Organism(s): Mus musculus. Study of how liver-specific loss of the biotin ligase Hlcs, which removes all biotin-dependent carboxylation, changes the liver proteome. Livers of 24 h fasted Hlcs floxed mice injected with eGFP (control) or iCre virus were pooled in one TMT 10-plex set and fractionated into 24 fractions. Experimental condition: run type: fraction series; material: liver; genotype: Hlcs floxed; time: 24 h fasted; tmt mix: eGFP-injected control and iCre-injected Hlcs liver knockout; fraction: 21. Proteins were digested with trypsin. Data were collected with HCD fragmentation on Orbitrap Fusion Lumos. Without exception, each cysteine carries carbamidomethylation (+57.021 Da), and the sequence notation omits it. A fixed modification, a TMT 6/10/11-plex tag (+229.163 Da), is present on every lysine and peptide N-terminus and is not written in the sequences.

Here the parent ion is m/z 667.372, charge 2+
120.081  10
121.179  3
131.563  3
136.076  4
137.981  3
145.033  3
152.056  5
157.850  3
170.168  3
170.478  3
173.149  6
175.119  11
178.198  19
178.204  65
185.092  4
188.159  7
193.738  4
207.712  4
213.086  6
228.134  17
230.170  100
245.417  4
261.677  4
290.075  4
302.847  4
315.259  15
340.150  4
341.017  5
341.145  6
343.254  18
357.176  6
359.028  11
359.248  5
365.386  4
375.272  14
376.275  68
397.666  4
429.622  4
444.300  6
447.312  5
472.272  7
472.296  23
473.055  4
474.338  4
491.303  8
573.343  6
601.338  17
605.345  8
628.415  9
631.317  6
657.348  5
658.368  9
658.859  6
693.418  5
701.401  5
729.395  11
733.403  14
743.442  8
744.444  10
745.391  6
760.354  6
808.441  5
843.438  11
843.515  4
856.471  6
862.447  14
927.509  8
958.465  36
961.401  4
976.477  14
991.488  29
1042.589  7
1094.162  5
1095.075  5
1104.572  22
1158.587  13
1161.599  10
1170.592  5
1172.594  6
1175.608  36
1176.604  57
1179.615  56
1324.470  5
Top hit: IEEQNDK
P(correct): 99%
Modified residues: only the fixed ones; Elemental formula: C51[13C]8H98N12[15N]2O20; Explained intensity: 41%; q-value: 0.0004; Organism: Mus musculus; Order not shown by the fragments: none
Marked peaks:
  230.17 cleaved tag
  315.26 a1
  343.25 b1
  359.25 y1-NH3
  376.28 y1
  444.30 a2
  472.30 b2
  491.30 y2
  573.34 a3
  601.34 b3
  605.35 y3
  658.37 p-H2O++
  658.86 p-NH3++
  701.40 a4
  729.40 b4
  733.40 y4
  843.44 b5
  862.45 y5
  958.47 b6
  991.49 y6